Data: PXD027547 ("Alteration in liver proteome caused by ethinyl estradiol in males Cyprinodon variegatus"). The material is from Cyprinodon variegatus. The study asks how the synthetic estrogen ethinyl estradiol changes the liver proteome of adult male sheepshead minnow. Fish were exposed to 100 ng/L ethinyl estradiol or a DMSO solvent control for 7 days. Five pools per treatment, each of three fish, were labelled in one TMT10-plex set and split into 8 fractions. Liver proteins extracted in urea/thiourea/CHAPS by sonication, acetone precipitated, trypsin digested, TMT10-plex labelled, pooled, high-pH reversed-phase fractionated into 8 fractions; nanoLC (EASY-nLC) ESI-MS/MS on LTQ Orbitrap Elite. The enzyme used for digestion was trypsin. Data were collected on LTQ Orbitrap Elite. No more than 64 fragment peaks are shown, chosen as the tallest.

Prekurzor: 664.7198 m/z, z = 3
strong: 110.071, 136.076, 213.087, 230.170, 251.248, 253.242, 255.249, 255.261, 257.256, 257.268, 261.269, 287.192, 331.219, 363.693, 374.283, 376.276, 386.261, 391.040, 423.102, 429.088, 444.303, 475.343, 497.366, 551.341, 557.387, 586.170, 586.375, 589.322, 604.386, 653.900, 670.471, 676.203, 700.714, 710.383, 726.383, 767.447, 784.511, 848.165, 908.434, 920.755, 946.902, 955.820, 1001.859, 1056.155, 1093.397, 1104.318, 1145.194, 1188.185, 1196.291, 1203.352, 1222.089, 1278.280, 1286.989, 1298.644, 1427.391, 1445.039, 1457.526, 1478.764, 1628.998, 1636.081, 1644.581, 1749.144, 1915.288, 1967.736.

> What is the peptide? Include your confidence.
(tmt)-TLILNPDQTYEVK(tmt)
Reliability: 99%
Runners-up: none

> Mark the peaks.
imm. Y at 136.076 | cleaved tag at 230.170 | b1+ at 331.219 | y1+ at 376.276 | b2+ at 444.303 | y2+ at 475.343 | b3+ at 557.387 | y3-H2O+ at 586.375 | y3+ at 604.386 | b4+ at 670.471 | y4+ at 767.447 | b5+ at 784.511

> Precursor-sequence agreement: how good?
The error is +1.5 ppm, given a calculated m/z of 664.7188.